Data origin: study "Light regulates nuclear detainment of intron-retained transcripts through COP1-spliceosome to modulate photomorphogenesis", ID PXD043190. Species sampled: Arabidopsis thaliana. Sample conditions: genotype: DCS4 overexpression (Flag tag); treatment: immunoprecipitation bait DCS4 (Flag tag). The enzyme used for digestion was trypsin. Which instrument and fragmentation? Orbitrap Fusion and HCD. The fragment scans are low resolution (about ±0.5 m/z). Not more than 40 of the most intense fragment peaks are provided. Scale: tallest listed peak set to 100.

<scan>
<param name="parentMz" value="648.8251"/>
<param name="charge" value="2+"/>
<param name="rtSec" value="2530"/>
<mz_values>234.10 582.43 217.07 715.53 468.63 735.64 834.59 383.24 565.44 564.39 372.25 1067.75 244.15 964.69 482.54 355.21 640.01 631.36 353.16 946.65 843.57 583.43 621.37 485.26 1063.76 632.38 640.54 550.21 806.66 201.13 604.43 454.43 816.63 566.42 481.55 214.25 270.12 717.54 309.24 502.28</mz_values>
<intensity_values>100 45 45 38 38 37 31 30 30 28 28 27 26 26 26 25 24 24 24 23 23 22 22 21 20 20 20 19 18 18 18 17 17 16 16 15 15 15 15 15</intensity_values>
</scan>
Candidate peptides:
1) AASPPGTPDGLVTN | fair, 70%
2) something unlisted | speculative, 30%
Precursor neutral mass: 1295.636 Da
Peak annotations:
m/z 234.10: y2
m/z 582.43: b7
m/z 715.53: y7
m/z 564.39: b7-H2O
m/z 1067.75: y11
m/z 964.69: b11
m/z 640.01: precursor-H2O++
m/z 946.65: b11-H2O
m/z 583.43: b7 13C
m/z 1063.76: b12
m/z 816.63: y8
m/z 309.24: b4-H2O